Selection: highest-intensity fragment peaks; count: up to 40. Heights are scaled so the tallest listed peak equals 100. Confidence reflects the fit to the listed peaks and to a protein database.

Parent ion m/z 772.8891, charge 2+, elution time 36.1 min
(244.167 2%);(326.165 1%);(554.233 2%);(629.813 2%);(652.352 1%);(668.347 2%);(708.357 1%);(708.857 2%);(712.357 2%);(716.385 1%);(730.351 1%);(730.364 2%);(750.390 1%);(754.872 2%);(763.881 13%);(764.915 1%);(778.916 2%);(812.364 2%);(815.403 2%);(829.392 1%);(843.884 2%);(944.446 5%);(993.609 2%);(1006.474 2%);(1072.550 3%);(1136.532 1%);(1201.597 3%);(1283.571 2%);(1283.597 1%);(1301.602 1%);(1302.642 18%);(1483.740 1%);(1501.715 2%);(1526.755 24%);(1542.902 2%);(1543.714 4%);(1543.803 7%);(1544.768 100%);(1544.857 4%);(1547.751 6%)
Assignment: EITEKEYNFFPK
ID confidence: very high
Monoisotopic mass: 1543.7559 Da
Share of listed intensity explained: 68%
Cleavages seen: 8 of 11
Measured neutral mass: 1543.764 Da
Assigned peaks: y2 244.167, b3-H2O 326.165, y5 652.352, y11++ 708.357, y11++ iso1 708.857, b6-H2O 712.357, b6 730.364, parent-H2O++ 763.881, y6 815.403, y7 944.446, y8 1072.550, b9-H2O 1136.532, y9 1201.597, b10-H2O 1283.597, b10 1301.602, y10 1302.642, parent 1544.768

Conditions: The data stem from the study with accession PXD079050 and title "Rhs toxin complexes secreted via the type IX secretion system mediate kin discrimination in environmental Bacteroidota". Material from Chryseobacterium nematophagum was analysed. Conditions of this sample: material: culture supernatant (secreted proteins); time: overnight culture; extract: TCA precipitation. enzyme=trypsin. The experiment used timsTOF HT as its mass spectrometer.